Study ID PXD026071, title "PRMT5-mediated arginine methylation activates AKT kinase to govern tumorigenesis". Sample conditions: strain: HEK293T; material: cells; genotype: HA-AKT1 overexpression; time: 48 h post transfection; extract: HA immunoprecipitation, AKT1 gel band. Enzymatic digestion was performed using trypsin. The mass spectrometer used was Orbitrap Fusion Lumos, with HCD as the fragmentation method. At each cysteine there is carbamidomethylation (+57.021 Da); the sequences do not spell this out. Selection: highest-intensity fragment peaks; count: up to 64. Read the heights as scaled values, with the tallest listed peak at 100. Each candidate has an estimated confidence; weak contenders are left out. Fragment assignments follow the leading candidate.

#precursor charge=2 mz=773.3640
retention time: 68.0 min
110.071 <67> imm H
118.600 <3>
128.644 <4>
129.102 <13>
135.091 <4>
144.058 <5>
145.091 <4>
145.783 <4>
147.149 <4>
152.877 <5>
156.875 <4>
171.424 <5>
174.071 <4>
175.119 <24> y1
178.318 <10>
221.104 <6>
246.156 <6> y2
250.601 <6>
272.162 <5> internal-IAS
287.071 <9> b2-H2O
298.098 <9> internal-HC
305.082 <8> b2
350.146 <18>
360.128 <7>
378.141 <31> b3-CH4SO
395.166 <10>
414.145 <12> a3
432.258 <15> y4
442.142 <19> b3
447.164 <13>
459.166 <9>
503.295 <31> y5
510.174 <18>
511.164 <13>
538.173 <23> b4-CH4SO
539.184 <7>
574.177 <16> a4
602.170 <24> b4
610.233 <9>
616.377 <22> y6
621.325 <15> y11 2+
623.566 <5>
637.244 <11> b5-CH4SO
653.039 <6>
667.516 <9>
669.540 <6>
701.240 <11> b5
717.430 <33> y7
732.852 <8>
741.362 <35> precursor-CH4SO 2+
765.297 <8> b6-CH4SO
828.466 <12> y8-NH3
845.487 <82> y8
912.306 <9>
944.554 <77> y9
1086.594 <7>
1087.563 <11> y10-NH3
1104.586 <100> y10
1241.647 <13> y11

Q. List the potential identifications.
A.
1) (fo)-EM(ox)HCVQTIASVAR 0.85

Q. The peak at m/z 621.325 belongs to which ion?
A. The ion at m/z 621.325 is y11 2+, corresponding to the last 11 residues (HCVQTIASVAR), charge 2+.

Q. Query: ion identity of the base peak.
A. The peak at m/z 1104.586 is assigned to y10, which represents the last 10 residues (CVQTIASVAR), charge 1+.